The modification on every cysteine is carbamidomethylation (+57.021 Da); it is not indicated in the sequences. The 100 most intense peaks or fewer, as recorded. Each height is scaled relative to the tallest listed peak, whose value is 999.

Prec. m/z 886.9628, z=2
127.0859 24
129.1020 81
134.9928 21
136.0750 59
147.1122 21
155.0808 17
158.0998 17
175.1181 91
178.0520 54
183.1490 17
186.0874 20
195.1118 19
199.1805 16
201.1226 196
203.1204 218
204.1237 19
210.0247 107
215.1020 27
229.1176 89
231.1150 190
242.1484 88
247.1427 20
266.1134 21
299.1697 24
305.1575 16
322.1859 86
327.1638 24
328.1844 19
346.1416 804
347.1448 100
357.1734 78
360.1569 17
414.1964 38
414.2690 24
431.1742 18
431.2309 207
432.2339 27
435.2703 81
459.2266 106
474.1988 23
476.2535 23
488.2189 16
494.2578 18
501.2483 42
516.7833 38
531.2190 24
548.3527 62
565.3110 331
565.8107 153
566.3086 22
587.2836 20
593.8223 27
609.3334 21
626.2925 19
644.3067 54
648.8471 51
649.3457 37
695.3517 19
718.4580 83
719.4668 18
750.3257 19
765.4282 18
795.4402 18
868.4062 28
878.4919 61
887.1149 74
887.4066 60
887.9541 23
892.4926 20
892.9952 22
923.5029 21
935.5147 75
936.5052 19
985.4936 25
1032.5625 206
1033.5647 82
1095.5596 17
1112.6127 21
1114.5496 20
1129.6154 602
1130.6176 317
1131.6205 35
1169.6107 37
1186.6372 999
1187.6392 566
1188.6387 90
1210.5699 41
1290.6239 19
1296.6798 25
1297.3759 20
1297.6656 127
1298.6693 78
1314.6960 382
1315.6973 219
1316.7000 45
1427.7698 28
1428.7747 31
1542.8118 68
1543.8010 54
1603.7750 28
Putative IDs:
1. MVDIQGPPGCGLLLFR	99%
Monoisotopic mass: 1771.9113 Da
Precursor error: -0.2 ppm
Share of listed intensity explained: 85%
Bonds covered: 13 of 15
Protein: TATA box-binding protein-associated factor RNA polymerase I subunit C (Taf1c, Q6PDZ2)
Location: 385-400
What each peak is: 127.09 is int. GP-CO; 155.08 is int. GP; 175.12 is y1; 186.09 is int. QG; 195.11 is int. PP; 201.12 is int. DI-CO; 203.12 is a2; 204.12 is a2 iso1; 215.10 is int. VD; 229.12 is int. DI; 231.12 is b2; 242.15 is int. IQ; 299.17 is int. IQG; 305.16 is y2-NH3; 322.19 is y2; 328.18 is int. VDI; 346.14 is b3; 347.14 is b3 iso1; 357.17 is int. DIQ; 414.20 is int. DIQG; 431.23 is a4; 432.23 is a4 iso1; 435.27 is y3; 459.23 is b4; 516.78 is y9(2+); 548.35 is y4; 565.31 is y10(2+); 565.81 is y10(2+) iso1; 566.31 is y10(2+) iso2; 587.28 is b5; 593.82 is y11(2+); 626.29 is b6-H2O; 644.31 is b6; 718.46 is y6; 719.47 is y6 iso1; 878.49 is y7; 935.51 is y8; 936.51 is y8 iso1; 1032.56 is y9; 1033.56 is y9 iso1; 1129.62 is y10; 1130.62 is y10 iso1; 1131.62 is y10 iso2; 1169.61 is y11-NH3; 1186.64 is y11; 1187.64 is y11 iso1; 1188.64 is y11 iso2; 1297.67 is y12-NH3; 1298.67 is y12-NH3 iso1; 1314.70 is y12; 1315.70 is y12 iso1; 1316.70 is y12 iso2; 1427.77 is y13; 1428.77 is y13 iso1; 1542.81 is y14; 1543.80 is y14 iso1

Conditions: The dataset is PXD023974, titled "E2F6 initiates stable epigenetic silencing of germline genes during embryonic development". Species of origin: Mus musculus. Conditions of this sample: strain: E14TG2a embryonic stem cells; material: nuclear extract; genotype: control (no tagged E2F6); treatment: anti-HA immunoprecipitation. The spectra were recorded on Q Exactive Plus.